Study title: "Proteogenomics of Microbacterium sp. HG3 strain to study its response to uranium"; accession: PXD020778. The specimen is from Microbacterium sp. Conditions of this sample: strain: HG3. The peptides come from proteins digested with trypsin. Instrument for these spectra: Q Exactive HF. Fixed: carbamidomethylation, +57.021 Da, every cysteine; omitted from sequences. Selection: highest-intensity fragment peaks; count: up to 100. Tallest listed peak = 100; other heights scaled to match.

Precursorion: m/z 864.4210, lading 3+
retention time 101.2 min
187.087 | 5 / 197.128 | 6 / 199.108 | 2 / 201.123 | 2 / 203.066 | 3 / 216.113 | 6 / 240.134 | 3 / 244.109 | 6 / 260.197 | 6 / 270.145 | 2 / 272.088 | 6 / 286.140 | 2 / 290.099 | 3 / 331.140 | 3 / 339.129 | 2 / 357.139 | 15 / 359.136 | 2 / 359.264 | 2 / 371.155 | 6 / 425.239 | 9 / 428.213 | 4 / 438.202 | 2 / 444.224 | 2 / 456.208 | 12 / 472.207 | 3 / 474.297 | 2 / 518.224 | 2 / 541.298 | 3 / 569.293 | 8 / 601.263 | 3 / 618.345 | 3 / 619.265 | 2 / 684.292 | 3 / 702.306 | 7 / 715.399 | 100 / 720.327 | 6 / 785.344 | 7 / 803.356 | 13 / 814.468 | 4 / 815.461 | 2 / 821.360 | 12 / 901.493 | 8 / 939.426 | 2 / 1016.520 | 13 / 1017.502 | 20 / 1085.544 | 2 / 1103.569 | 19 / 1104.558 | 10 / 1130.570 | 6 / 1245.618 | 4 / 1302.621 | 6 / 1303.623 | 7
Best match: TPASDFTTPVIDGWSDSVPGSDVLK
Est. probability: 99%
Alternatives: nothing close
Mods: none
Elemental formula: C115H175N27O41
Monoisotopic mass: 2590.2439 Da
Bonds covered: 19 of 24
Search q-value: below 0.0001
Neutral mass: 2590.241 Da
Residues the ladder does not order: T1-P2, S4-D5, P9-V10, G20-S21, L24-K25
Explained peaks:
PV internal	197.128
b(2)	199.108
SD internal	203.066
GW-CO internal	216.113
GW internal	244.109
y(2)	260.197
b(3)	270.145
SDS-H2O internal	272.088
IDG internal	286.140
SDS internal	290.099
GWS internal	331.140
PGSD internal	357.139
DGW internal	359.136
y(3)	359.264
PASD internal	371.155
PVID internal	425.239
PGSDV internal	456.208
b(5)	472.207
y(4)	474.297
PASDF internal	518.224
PGSDVL internal	569.293
b(6)-H2O	601.263
y(6)	618.345
b(6)	619.265
b(7)-H2O	702.306
y(7)	715.399
b(7)	720.327
b(8)-H2O	803.356
y(8)	814.468
b(8)	821.360
y(9)	901.493
y(10)	1016.520
b(10)	1017.502
y(11)-H2O	1085.544
y(11)	1103.569
b(11)	1130.570
b(12)	1245.618
b(13)	1302.621
b(13) 13C	1303.623